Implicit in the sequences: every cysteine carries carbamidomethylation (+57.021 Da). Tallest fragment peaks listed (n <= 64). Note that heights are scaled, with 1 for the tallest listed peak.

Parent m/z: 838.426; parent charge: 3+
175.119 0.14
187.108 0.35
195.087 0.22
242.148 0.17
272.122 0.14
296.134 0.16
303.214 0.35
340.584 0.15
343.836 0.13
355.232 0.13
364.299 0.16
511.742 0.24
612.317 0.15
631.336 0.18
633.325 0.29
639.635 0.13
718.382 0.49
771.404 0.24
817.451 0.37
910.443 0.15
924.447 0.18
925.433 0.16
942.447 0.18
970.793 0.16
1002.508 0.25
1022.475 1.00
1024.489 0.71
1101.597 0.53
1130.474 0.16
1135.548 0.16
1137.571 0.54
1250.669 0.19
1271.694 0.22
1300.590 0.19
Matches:
  NMGAHSVVLDLLQIPYEKNDEK (0.90)
Modified residues: none
Molecular formula: C110H177N29O36S
Intensity explained: 40%
Cleavages seen: 7 of 21
Protein match: Inositol 1,4,5-trisphosphate-gated calcium channel ITPR2 (ITPR2, Q14571)
Protein positions: 1209-1230
Organism: Homo sapiens
Order not shown by the fragments: N1-D10, Y16-E17, K18-K22
Peaks accounted for: 296.134: internal-AHS | 355.232: internal-LLQ | 511.742: y(8)²⁺ | 633.325: y(5) | 925.433: y(7) | 1022.475: y(8) | 1024.489: b(10) | 1135.548: y(9) | 1137.571: b(11) | 1250.669: b(12)

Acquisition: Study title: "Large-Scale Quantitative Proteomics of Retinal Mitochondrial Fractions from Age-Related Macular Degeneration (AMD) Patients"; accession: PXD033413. Taxonomy: Homo sapiens. Conditions of this sample: material: retinal pigment epithelium, organelle-enriched fraction; clinical group: no AMD (Minnesota Grading System stage 1). Proteolytic enzyme: trypsin. Source instrument: Orbitrap Fusion Lumos.